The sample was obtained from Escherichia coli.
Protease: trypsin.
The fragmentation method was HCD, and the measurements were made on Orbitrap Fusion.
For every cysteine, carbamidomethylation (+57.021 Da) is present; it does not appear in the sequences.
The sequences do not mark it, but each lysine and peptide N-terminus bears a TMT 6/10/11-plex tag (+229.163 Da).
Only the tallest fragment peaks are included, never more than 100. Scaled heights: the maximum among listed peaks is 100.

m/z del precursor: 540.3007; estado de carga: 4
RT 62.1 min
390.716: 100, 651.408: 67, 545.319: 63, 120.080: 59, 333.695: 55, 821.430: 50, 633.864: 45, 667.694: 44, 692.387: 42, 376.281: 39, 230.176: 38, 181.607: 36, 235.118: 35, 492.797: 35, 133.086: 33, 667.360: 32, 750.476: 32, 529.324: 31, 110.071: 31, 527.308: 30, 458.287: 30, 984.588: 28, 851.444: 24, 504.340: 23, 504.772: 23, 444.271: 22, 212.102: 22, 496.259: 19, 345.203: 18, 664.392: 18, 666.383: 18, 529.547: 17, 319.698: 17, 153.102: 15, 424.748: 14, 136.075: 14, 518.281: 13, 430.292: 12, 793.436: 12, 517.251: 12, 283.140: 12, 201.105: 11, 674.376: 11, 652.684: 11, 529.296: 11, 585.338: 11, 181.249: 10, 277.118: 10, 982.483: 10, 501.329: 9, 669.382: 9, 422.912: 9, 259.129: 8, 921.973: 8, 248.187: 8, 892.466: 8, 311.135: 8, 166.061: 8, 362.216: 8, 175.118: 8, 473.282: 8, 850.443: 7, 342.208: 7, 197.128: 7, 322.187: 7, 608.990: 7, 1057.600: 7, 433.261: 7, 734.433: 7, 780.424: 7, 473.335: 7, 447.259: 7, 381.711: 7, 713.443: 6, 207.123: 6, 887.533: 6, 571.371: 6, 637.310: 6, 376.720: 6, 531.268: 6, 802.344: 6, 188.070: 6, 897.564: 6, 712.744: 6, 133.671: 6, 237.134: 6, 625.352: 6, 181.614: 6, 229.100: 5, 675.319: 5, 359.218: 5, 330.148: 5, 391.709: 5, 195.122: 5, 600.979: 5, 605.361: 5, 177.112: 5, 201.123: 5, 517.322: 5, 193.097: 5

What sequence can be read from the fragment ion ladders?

The 4+ precursor at m/z 540.3007 corresponds to a neutral mass of 2157.174 Da.

y ions in order from the C-terminus, measured from water plus a proton (19.018):
y1 376.281: +357.263 = K(+229.16)
y2 504.340: +128.059 = Q
y3 651.408: +147.068 = F
y4 750.476: +99.068 = V
y5 887.533: +137.057 = H
y6 984.588: +97.055 = P
Going from the last y ion to the whole peptide (MH+): 1173.59 = residues not identified by this step

b ladder, starting at 1.007 for a proton, read from the N-terminus:
b1 345.203: +344.196 = D with the terminal +229.16
b2 458.287: +113.084 = L/I
b3 545.319: +87.032 = S
b4 692.387: +147.068 = F
b5 821.430: +129.043 = E
b6 892.466: +71.036 = A

Joining the ladders at b 892.466 and y 984.588: 282.13 = residues not identified by this step

The steps fix DLSFEA[282.13 Da]PHVFQK, where a mass stands for residues that they leave open. Read L as L or I.

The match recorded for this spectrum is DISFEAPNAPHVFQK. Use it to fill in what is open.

- PNA: calculated 282.133, observed 282.13
The peptide's calculated mass is 2157.162 Da.

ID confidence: 0.99
Peaks accounted for: 376.281 y1 +K; 504.340 y2 +Q; 651.408 y3 +F; 750.476 y4 +V; 887.533 y5 +H; 444.271 y5(2+); 984.588 y6 +P; 492.797 y6(2+); 585.338 y8(2+) +NA; 633.864 y9(2+) +P; 422.912 y9(3+); 669.382 y10(2+) +A; 345.203 b1 +D; 458.287 b2 +I; 545.319 b3 +S; 692.387 b4 +F; 821.430 b5 +E; 892.466 b6 +A; 625.352 y9-NH3(2+); 527.308 b3-H2O; 674.376 b4-H2O; 430.292 a2; 517.322 a3; 664.392 a4; 793.436 a5; 201.123 internal IS; 207.123 internal PH-CO; 212.102 internal PN; 235.118 internal PH; 237.134 internal HV; 277.118 internal FE; 283.140 internal APN; 517.251 internal PNAPH; 110.071 imm(H); 120.080 imm(F)